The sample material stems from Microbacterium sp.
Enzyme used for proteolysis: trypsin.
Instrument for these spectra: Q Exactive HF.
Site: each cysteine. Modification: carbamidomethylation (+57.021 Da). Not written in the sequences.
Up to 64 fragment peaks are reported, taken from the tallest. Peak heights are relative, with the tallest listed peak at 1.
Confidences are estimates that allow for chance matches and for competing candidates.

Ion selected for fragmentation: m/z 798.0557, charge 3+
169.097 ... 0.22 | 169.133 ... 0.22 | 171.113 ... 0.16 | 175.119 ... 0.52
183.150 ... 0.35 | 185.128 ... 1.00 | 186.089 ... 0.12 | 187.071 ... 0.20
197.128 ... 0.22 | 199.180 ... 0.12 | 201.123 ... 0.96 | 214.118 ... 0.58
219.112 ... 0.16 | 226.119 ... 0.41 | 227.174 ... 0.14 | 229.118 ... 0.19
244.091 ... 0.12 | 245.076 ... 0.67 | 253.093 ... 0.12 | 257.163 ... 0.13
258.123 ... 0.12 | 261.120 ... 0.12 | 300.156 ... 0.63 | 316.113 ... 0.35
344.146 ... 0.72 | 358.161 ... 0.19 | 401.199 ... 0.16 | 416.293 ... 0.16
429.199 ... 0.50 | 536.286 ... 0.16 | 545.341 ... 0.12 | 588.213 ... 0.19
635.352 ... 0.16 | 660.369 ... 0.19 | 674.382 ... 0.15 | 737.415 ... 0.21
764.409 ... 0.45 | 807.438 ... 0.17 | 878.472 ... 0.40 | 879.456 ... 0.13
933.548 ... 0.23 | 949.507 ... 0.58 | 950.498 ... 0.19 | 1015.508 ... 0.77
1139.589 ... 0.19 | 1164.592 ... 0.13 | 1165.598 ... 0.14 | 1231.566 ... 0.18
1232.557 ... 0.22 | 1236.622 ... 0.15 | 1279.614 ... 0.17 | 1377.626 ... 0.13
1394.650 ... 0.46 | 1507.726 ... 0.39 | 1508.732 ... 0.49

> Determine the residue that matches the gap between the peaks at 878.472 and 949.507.
The residue mass of alanine (A) is 71.037, which matches the gap of 71.035.

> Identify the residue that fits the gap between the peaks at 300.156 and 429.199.
The interval measures 129.043 and matches glutamate (E), residue mass 129.043.

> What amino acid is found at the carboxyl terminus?
Lysine (K).

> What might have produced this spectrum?
* IADEIDDILDDNTAAFDELRK (0.99)

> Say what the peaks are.
b2 = 185.128, b3 = 300.156, internal-ADE = 316.113, internal-IDD = 344.146, internal-DEI = 358.161, y3 = 416.293, b4 = 429.199, y4 = 545.341, y5 = 660.369, y6 = 807.438, y7 = 878.472, y8 = 949.507, y10 = 1164.592, y10 iso1 = 1165.598, y11 = 1279.614, y12-NH3 = 1377.626, y12 = 1394.650, y13 = 1507.726, y13 iso1 = 1508.732

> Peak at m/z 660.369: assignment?
It is y5 at m/z 660.369: the last 5 residues (DELRK), charge 1+.

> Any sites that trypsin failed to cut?
1: after R20.

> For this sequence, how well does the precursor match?
A theoretical m/z of 798.0553 puts the error at +0.5 ppm.